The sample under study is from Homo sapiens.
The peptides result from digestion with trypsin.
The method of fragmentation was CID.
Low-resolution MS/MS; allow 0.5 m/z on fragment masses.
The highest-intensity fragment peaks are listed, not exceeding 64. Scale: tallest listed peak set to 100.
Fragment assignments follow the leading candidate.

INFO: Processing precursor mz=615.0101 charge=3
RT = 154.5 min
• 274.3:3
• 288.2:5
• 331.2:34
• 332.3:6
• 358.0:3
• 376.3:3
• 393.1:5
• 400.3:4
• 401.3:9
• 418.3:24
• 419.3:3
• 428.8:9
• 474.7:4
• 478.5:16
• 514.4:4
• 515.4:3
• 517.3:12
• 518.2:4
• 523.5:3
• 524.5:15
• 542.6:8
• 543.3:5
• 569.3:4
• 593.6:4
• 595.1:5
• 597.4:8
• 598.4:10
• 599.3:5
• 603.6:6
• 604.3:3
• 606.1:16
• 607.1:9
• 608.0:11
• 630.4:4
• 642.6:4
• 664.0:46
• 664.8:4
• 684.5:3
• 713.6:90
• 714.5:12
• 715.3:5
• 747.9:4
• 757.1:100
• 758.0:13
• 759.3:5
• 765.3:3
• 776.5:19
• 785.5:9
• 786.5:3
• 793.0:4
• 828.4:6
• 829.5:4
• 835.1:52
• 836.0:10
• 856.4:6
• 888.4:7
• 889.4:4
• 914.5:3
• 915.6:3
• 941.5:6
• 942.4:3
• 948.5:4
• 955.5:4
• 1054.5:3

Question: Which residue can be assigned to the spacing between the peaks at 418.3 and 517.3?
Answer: The two peaks differ by 99.0; this matches valine (V), residue mass 99.1.

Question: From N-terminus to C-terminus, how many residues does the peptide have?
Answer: Its length is 17 residues.

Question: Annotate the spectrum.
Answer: y2 (274.3) | y3 (331.2) | y4 (418.3) | y5 (517.3) | y6 (630.4) | b8 (856.4) | b8^2 (428.8) | b9 (955.5) | b9^2 (478.5) | b10^2 (542.6) | b12^2 (664.0) | b13^2 (713.6) | b14^2 (757.1) | b16^2 (835.1) | y4-H2O (400.3) | y4-NH3 (401.3) | b11-H2O^2 (598.4) | b15-H2O^2 (776.5) | b7 or b15^2 (785.5) | y4+i (419.3) | y5+i (518.2)

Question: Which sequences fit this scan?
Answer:
1. (tmt)-VGGEAAAAVEELVSGVR (0.99)

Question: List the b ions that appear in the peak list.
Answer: b8, b9, b10, b12, b13, b14 and b16.

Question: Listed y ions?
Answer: y2, y3, y4, y5 and y6.